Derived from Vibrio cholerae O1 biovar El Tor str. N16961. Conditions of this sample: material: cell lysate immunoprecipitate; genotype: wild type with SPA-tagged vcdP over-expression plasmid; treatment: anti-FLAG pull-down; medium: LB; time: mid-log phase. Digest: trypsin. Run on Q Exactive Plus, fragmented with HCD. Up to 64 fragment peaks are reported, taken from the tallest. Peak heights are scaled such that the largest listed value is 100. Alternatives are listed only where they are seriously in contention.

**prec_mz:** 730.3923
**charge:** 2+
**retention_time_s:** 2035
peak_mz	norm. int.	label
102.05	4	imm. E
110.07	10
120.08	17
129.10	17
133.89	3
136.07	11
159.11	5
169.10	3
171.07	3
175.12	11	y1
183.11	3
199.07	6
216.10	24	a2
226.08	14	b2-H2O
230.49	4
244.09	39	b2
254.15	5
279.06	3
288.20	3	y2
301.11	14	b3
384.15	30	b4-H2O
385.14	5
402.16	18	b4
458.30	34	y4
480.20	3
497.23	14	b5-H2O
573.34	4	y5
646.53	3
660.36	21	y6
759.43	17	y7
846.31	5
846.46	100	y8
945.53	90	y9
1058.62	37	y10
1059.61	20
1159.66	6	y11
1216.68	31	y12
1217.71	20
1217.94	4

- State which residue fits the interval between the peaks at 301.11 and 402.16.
  The gap comes to 101.05. The residue that fits is threonine (T), residue mass 101.05.

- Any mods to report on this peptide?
  Negative.

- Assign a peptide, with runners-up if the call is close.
  1. NEGTIVSVSDGIIR (almost certain, 99%)

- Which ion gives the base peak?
  For m/z 846.46, the assignment is y8: the last 8 residues (SVSDGIIR), charge 1+.

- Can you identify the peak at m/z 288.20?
  The ion y2 gives the peak at m/z 288.20; it corresponds to the last 2 residues (IR), charge 1+.

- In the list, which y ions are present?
  y1, y2, y4, y5, y6, y7, y8, y9, y10, y11 and y12.

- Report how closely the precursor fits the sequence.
  Theory gives m/z 730.3912; the error is then +1.5 ppm.